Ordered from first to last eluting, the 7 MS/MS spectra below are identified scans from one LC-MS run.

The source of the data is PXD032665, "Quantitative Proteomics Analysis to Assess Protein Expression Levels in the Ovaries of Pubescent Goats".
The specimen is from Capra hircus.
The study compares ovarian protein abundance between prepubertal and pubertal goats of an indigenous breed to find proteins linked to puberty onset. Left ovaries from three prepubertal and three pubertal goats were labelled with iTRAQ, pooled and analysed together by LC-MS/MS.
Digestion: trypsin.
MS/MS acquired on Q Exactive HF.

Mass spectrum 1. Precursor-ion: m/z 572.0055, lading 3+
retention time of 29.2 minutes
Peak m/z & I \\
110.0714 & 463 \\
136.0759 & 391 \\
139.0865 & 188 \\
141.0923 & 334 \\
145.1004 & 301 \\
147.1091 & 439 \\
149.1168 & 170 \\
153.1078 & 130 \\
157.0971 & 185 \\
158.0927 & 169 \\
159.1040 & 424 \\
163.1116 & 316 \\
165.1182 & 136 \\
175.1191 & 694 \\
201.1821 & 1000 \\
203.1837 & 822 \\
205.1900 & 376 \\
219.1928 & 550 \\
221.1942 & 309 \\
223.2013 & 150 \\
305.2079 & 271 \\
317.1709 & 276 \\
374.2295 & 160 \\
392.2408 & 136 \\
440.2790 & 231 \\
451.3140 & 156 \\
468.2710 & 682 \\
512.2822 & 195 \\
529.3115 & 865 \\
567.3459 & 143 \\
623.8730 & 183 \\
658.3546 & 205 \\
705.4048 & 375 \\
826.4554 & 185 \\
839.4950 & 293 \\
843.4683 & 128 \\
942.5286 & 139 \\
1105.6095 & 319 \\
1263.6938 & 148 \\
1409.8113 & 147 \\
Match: [iTRAQ8plex]-YVGK[iTRAQ8plex]EPSGLR (very strong)
Matched intensity: 33%; Order taken from the database: G3-K4, P6-L9
Annotation: imm(Y) = 136.0759 | y1-17 = 158.0927 | y1 = 175.1191 | a1 = 440.2790 | b1 = 468.2710 | y5-17 = 512.2822 | y5 = 529.3115 | b2 = 567.3459 | y9^2 = 623.8730 | y6 = 658.3546 | b8-17^2 = 705.4048 | b8-17 = 1409.8113

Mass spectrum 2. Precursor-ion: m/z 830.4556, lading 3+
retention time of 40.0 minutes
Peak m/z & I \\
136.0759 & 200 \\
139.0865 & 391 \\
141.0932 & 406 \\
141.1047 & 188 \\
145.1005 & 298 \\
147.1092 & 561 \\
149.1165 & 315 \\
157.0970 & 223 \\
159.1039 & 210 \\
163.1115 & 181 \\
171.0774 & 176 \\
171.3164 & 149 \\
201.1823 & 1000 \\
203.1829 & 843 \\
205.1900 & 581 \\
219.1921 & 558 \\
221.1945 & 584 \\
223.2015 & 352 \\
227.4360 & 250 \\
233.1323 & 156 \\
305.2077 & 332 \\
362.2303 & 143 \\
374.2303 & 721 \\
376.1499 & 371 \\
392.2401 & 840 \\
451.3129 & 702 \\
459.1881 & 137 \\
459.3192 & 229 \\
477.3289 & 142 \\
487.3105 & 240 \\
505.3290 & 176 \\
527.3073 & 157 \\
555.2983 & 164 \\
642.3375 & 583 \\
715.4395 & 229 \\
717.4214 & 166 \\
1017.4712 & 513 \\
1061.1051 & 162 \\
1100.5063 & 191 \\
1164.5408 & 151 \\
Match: [iTRAQ8plex]-SYSPYDM[Oxidation]LESIK[iTRAQ8plex]K[iTRAQ8plex] (very strong)
Matched intensity: 29%; Order taken from the database: P4-D6, M7-K12
Annotation: imm(Y) = 136.0759 | tag ion = 305.2077 | internal-DM[Oxidation]L = 376.1499 | b1 = 392.2401 | y1 = 451.3129 | a2 = 527.3073 | b2 = 555.2983 | b3 = 642.3375 | b6 = 1017.4712 | b7-64 = 1100.5063

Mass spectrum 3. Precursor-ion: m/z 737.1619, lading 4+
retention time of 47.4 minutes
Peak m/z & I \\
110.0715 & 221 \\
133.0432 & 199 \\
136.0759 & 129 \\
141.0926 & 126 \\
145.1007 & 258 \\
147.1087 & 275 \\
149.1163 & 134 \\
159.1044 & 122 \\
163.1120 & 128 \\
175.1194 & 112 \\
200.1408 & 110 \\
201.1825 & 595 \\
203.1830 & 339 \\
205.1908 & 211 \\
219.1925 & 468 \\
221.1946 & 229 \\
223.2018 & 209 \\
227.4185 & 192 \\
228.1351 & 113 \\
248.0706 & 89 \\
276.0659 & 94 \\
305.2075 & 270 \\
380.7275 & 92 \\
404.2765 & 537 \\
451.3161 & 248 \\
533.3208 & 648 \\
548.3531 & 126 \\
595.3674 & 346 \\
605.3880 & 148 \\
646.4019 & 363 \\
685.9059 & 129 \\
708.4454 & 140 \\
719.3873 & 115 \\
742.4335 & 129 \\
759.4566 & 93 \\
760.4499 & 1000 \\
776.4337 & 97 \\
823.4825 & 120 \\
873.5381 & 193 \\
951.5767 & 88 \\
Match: [iTRAQ8plex]-VELNISC[Carbamidomethyl]DNLLDK[iTRAQ8plex]DIGSK[iTRAQ8plex] (very strong)
Matched intensity: 47%; Order taken from the database: S6-L11, D12-K13, G16-S17
Annotation: imm(C(cam)) = 133.0432 | internal-LN = 228.1351 | internal-SC[Carbamidomethyl] = 248.0706 | internal-C[Carbamidomethyl]D = 276.0659 | b1 = 404.2765 | y1 = 451.3161 | b2 = 533.3208 | y3 = 595.3674 | b3 = 646.4019 | y7^2 = 685.9059 | y4 = 708.4454 | b4-18 = 742.4335 | b4 = 760.4499 | y5 = 823.4825 | b5 = 873.5381

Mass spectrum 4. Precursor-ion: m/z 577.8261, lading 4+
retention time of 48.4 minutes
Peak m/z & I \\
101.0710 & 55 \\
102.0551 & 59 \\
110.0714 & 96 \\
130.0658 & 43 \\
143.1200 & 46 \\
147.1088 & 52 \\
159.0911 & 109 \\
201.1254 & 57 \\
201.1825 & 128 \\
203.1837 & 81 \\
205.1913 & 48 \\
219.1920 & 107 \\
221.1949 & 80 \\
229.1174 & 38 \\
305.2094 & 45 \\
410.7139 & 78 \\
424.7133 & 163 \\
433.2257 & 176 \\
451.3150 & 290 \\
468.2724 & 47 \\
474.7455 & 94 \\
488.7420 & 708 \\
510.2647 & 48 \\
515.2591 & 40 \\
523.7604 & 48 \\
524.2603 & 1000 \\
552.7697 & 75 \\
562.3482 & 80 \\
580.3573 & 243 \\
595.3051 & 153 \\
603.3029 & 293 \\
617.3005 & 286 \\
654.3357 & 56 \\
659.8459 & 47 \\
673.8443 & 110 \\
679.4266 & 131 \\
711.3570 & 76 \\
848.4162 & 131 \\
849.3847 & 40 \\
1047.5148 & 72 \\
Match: [iTRAQ8plex]-YGEGHQAWIIGIVEK[iTRAQ8plex] (very strong)
Matched intensity: 69%; Order taken from the database: G2-E3, I10-I12
Annotation: imm(Q) = 101.0710 | imm(E) = 102.0551 | imm(H) = 110.0714 | imm(W) = 159.0911 | internal-VE = 229.1174 | tag ion = 305.2094 | b5^2 = 424.7133 | y1 = 451.3150 | b1 = 468.2724 | b6^2 = 488.7420 | b7-18^2 = 515.2591 | b7^2 = 524.2603 | y2-18 = 562.3482 | y2 = 580.3573 | b8^2 = 617.3005 | b3 = 654.3357 | b9^2 = 673.8443 | y3 = 679.4266 | b4 = 711.3570 | b5 = 848.4162 | b7 = 1047.5148

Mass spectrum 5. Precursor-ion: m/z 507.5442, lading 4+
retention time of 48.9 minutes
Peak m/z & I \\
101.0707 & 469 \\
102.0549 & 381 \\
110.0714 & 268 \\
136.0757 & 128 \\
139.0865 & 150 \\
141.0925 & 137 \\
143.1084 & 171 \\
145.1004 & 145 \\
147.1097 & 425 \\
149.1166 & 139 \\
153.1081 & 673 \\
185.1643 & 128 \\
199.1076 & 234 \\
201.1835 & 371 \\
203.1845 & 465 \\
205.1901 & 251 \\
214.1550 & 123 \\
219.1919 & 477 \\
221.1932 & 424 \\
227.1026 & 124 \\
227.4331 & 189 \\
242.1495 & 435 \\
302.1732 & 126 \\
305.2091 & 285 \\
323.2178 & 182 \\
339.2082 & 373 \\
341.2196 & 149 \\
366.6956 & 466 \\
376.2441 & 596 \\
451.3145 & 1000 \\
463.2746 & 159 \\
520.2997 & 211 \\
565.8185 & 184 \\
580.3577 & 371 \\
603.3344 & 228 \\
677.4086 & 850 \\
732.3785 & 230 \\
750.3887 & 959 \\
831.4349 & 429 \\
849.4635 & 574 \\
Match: [iTRAQ8plex]-ASGTEVIQLFPEK[iTRAQ8plex] (very strong)
Matched intensity: 56%; Order taken from the database: T4-E5, I7-F10
Annotation: imm(Q) = 101.0707 | imm(E) = 102.0549 | internal-PE-28 = 199.1076 | internal-IQ-28 = 214.1550 | internal-PE = 227.1026 | internal-IQ = 242.1495 | tag ion = 305.2091 | y3^2 = 339.2082 | b1 = 376.2441 | y1 = 451.3145 | b2 = 463.2746 | b3 = 520.2997 | y2 = 580.3577 | b4-18 = 603.3344 | y3 = 677.4086 | b5-18 = 732.3785 | b5 = 750.3887 | b6 = 849.4635

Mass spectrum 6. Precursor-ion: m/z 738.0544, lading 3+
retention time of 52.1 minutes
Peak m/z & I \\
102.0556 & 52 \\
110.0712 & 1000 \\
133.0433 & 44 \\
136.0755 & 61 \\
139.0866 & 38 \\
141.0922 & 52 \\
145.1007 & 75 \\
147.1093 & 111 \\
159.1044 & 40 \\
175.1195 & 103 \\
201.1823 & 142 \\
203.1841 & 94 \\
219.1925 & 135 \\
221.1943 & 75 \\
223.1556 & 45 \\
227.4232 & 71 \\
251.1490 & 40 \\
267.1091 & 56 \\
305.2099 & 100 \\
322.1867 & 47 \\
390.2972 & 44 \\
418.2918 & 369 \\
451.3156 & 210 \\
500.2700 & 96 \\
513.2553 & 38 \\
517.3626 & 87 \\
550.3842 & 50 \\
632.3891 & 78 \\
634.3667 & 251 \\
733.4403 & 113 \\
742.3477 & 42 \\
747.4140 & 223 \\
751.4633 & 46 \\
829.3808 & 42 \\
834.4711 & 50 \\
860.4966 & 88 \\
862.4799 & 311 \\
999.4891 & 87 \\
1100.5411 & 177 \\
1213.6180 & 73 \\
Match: [iTRAQ8plex]-ITDVEHITGLSFYQER (very strong)
Matched intensity: 63%; Order taken from the database: T2-D3, G9-L10, F12-E15
Annotation: imm(E) = 102.0556 | imm(H) = 110.0712 | imm(Y) = 136.0755 | y1 = 175.1195 | internal-HI-28 = 223.1556 | internal-HI = 251.1490 | internal-EH = 267.1091 | tag ion = 305.2099 | a1 = 390.2972 | b1 = 418.2918 | b6^2 = 500.2700 | b3 = 634.3667 | b4 = 733.4403 | y5 = 742.3477 | y6 = 829.3808 | b5 = 862.4799 | y8 = 999.4891 | y9 = 1100.5411 | y10 = 1213.6180
Another precursor seems to contribute: [iTRAQ8plex]-IVDDLTNNLC[Carbamidomethyl]NSVK[iTRAQ8plex] (3+), giving y1 = 451.3156 | b2 = 517.3626 | y2 = 550.3842 | b3 = 632.3891 | b4 = 747.4140 | y4 = 751.4633 | b5 = 860.4966

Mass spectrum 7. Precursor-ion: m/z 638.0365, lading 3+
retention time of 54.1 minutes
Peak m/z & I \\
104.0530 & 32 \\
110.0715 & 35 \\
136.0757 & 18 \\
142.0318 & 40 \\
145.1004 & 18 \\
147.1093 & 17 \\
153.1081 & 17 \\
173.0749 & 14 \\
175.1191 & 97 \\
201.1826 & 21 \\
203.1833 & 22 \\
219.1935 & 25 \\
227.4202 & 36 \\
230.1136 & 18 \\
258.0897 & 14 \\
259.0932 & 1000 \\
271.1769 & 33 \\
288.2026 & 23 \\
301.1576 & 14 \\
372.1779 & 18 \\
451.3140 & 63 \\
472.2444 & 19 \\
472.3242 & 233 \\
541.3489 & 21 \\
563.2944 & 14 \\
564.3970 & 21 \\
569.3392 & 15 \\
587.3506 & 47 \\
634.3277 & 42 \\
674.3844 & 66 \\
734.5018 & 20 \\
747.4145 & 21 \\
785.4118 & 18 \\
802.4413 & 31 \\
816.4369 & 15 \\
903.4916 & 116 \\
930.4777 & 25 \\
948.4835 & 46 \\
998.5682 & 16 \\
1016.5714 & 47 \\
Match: [iTRAQ8plex]-EEAISNMVVALK[iTRAQ8plex] (strong)
Matched intensity: 12%; Order taken from the database: E1-E2, S5-N6, M7-V8, V9-A10
Annotation: imm(M) = 104.0530 | y1 = 451.3140 | b2 = 563.2944 | y2 = 564.3970 | b3 = 634.3277 | y4 = 734.5018 | b4 = 747.4145 | b5-18 = 816.4369 | b6-18 = 930.4777 | b6 = 948.4835